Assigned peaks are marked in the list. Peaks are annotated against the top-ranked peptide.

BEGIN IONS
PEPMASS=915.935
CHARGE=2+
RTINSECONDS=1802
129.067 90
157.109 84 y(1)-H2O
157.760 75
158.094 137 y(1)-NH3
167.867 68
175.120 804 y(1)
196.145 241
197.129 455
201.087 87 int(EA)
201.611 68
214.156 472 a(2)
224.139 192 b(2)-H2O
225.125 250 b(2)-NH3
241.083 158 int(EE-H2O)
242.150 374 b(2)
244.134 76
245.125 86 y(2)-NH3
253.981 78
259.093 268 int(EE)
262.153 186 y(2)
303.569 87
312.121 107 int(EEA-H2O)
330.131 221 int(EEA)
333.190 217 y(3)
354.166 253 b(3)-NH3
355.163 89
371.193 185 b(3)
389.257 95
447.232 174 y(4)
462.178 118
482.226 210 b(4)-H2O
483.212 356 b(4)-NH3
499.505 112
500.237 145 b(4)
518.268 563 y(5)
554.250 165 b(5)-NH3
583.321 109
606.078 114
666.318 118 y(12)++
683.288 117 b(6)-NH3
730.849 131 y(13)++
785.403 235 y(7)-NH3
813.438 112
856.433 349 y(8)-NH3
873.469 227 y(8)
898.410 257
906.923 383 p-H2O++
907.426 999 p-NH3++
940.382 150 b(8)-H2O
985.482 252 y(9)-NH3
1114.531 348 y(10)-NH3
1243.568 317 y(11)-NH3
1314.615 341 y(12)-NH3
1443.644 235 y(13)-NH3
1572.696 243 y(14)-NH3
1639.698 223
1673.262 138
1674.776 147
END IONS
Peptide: QLEEAEEEAQRANASR
ID confidence: secure
Mods: none
Chemical formula: C72H119N25O31
Intensity explained: 79%
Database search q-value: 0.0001
Taxon: Homo sapiens
Precursor neutral mass: 1829.855 Da

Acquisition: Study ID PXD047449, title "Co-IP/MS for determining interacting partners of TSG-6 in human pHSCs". Taxonomy: Homo sapiens. The sample: material: primary hepatic stellate cells; treatment: vehicle (PBS); time: 1 h; extract: anti-His tag co-immunoprecipitation. For digestion, trypsin was used. Mass spectrometer Orbitrap Fusion, fragmentation HCD.